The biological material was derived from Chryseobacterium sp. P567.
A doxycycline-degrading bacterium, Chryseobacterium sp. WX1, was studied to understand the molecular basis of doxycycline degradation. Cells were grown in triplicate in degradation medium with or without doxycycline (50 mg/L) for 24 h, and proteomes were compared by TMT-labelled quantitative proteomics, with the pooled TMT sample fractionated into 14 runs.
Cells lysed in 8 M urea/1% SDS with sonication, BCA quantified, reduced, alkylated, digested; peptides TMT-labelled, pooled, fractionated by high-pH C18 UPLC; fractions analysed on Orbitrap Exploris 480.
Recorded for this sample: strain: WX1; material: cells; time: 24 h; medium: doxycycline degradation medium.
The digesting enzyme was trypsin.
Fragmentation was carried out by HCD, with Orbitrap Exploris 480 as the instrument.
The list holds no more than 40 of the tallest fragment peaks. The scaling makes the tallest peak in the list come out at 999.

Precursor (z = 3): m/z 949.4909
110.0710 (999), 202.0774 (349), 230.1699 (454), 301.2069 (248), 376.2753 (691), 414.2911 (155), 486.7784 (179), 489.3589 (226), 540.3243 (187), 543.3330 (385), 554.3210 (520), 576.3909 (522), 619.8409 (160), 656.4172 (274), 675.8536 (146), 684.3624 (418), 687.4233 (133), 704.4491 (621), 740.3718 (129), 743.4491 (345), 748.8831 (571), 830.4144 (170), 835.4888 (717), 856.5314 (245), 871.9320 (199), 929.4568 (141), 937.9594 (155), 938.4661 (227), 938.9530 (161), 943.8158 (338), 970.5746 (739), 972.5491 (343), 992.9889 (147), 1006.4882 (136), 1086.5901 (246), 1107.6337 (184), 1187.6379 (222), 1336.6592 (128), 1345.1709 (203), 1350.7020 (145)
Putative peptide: no confident match
Neutral mass: 2845.451 Da